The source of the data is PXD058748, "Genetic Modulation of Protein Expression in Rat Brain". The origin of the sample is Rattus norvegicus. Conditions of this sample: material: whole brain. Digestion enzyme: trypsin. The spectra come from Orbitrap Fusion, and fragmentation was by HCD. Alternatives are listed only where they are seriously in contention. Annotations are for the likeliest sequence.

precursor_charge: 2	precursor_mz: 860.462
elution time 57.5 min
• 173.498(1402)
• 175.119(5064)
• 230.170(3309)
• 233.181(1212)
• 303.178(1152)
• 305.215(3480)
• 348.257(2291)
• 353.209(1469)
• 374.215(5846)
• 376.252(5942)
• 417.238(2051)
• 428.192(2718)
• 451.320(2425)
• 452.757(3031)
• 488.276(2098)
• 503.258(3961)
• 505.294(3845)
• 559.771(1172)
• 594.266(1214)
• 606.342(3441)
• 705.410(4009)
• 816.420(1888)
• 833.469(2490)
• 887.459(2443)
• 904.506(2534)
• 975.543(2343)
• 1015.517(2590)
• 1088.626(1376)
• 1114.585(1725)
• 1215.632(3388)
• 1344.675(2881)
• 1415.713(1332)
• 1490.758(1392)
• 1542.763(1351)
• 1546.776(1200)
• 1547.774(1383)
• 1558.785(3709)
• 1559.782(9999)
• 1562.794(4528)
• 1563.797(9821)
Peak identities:
376.252: b1+
374.215: y3+
175.119: y1+
705.410: b4+
503.258: y4+
505.294: b2+
305.215: cleaved tag
606.342: b3+
1215.632: y11+
1344.675: y12+
1015.517: y9+
904.506: b6+
833.469: b5+
887.459: y8+
975.543: b7+
348.257: a1+
816.420: y7+
1114.585: y10+
1088.626: b8+
303.178: y2+
Potential peptides: {"(+304.21)-AETVQAALEEAQR": "firm, 99%"}
Modifications: a TMTpro tag on the N-terminus | Molecular formula: C66[13C]7H123N19[15N]2O26 | Share of listed intensity explained: 52% | Cleavages seen: 12 of 12 | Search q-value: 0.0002 | Source protein: Laminin subunit beta-2 (Lamb2, P15800) | Taxon: Rattus norvegicus | Order taken from the database: none